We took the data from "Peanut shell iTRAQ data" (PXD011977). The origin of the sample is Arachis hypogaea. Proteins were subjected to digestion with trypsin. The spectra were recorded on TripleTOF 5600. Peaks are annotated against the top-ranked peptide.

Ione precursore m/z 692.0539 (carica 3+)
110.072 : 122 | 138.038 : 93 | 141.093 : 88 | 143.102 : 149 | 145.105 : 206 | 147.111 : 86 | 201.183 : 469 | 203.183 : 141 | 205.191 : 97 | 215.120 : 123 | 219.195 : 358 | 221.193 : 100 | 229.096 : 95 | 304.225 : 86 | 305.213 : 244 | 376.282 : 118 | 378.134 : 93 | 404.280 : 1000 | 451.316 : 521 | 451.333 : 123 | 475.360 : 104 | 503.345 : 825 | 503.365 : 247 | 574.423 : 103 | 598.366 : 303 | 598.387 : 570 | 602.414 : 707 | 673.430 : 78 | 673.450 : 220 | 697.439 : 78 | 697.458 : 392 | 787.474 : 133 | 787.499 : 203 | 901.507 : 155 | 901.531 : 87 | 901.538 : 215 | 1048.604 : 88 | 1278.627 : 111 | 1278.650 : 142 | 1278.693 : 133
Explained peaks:
b1: 404.28
b2: 503.35
b3: 602.41
y2: 598.39
y1: 451.32
y3: 697.46
cleaved tag: 305.21
b4: 673.45
b6: 901.54
b5: 787.50
b9: 1278.65
a1: 376.28
a2: 475.36
a3: 574.42
b7: 1048.60
Peptide: (+304.21)-VVVANNFDDVVFK(+304.21)
Probability correct: 0.99
Alternatives: n/a
Theoretical neutral mass: 2073.1720 Da
Mass error: -15.5 ppm
Explained intensity: 59%
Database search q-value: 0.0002
From protein: Protein disulfide-isomerase (Ahy_A07g033739, A0A445C9Y8)
Species: Arachis hypogaea